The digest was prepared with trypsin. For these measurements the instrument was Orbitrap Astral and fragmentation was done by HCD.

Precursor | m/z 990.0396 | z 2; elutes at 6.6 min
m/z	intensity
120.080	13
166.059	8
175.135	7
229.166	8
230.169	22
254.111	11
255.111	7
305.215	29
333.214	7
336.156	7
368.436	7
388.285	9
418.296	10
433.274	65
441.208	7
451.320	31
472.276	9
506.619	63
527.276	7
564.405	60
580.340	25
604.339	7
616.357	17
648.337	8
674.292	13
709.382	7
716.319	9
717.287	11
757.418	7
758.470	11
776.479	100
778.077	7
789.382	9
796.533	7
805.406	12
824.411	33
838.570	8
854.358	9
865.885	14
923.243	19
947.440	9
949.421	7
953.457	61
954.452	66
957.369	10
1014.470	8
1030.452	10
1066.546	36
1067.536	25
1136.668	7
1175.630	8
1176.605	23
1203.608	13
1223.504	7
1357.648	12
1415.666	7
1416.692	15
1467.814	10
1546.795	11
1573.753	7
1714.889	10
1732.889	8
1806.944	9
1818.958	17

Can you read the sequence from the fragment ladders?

A precursor at m/z 990.0396 with charge 2+ means a neutral mass of 1978.065 Da.

y fragments, read from the C-terminus, starting with one water and one proton (19.018):
y1 451.320: +432.302 = K(+304.21)
y2 564.405: +113.085 = L/I
y4 776.479: +212.074 = possibly D + P (order not shown)
y ion 1546.795: +770.316 = unidentified residues
Mass difference, last y ion to MH+: 432.28 = Q with the terminal +304.21

b series (read from the N-terminus; start 1.007, a proton):
b1 433.274: +432.267 = Q with the terminal +304.21
b2 580.340: +147.066 = F
b3 709.382: +129.042 = E
b4 824.411: +115.029 = D
b5 953.457: +129.046 = E
b6 1066.546: +113.089 = L/I
b7 1203.608: +137.062 = H

So far the sequence reads [TMTpro]-QFEDELH<gap 212.074>LK[TMTpro], with masses in place of the unread parts. Read L as L or I.

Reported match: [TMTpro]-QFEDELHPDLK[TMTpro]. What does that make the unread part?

212.074 Da is PD, whose residues add up to 212.080.
Peptide mass: 1978.066 Da (calculated).

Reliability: firm, 99%
Fragment matches: 120.080 imm. F, 305.215 whole tag, 433.274 b1, 451.320 y1, 564.405 y2, 580.340 b2, 709.382 b3, 758.470 y4-H2O, 776.479 y4, 824.411 b4, 953.457 b5, 954.452 b5 isotope, 1066.546 b6, 1203.608 b7, 1415.666 b9, 1546.795 y10